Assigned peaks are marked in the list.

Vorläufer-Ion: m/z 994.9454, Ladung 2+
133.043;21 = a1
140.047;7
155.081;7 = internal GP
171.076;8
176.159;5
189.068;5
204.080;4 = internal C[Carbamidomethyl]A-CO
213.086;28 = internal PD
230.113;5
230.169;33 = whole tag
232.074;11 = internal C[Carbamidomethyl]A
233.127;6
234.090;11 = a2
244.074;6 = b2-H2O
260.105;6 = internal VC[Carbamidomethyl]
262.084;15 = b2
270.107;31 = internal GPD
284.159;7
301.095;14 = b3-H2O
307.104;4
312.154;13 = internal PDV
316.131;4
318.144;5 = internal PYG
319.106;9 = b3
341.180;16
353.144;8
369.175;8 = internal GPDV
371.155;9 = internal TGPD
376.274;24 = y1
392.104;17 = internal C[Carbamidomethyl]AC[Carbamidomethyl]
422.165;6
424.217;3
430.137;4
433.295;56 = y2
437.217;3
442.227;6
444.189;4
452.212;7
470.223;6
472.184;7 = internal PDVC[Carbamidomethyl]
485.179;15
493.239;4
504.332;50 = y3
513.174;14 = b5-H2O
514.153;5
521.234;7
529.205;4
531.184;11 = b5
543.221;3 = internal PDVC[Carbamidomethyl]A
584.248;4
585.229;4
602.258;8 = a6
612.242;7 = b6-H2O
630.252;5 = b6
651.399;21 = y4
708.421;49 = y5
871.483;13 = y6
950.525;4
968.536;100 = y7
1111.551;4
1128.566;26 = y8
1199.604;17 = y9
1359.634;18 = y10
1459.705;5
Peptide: C[Carbamidomethyl]TGPDVC[Carbamidomethyl]AC[Carbamidomethyl]PYGFAGK[TMT6plex]
Certainty: 0.99
PTMs: carbamidomethylation on C1, carbamidomethylation on C7, carbamidomethylation on C9 and a TMT 6/10/11-plex tag on K16
Calculated mass: 1987.8793 Da
Error: -1.5 ppm
Bonds covered: 13 of 15
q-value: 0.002
From protein: EGF-like domain-containing protein (NEMVEDRAFT_v1g24372, A7SBY7)
Position in protein: 106-121
Measured neutral mass: 1987.876 Da

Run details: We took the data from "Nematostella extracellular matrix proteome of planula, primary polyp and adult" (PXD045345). The sample was obtained from Nematostella vectensis. Experimental condition: material: decellularized mesoglea (extracellular matrix). The proteins underwent trypsin digestion. The instrument was Q Exactive.